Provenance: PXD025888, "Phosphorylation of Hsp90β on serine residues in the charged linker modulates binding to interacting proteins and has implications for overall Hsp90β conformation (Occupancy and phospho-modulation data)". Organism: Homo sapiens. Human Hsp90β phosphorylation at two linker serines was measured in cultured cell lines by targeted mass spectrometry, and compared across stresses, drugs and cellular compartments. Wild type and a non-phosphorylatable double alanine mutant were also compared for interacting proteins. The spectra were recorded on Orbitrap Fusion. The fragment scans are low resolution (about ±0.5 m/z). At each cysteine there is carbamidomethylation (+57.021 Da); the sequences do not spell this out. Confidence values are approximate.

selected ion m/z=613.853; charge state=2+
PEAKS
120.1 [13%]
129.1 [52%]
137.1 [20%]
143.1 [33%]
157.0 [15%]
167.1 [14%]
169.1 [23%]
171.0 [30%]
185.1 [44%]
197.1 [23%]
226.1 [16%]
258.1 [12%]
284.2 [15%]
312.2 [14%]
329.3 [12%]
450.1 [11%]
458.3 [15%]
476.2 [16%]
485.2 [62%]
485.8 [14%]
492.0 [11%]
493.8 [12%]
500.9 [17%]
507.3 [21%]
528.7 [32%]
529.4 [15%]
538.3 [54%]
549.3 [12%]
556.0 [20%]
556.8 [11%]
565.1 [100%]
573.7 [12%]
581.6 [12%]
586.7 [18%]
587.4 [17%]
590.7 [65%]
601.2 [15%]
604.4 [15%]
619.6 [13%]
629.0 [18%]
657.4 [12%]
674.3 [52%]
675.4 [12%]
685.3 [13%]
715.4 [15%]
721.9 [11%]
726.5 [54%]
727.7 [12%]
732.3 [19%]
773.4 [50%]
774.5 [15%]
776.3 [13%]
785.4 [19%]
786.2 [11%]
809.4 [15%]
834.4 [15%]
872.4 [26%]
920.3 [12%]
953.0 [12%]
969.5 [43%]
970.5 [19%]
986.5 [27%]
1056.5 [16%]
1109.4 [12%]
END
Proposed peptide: GISPVVSEHR(+10)K(+8) (99%)
Formula: C40[13C]12H89N11[15N]6O16
Matched intensity: 31%
Bond coverage: 7 of 10
Species: Homo sapiens
Measured neutral mass: 1225.691 Da
Order taken from the database: G1-I2, H9-K11
Fragment annotation: 137.1 = y1-H2O, 143.1 = a2, 171.0 = b2, 258.1 = b3, 458.3 = y3, 485.2 = y8++, 528.7 = y9++, 587.4 = y4, 674.3 = y5, 675.4 = y5 isotope, 773.4 = y6, 774.5 = y6 isotope, 872.4 = y7, 969.5 = y8, 970.5 = y8 isotope, 1056.5 = y9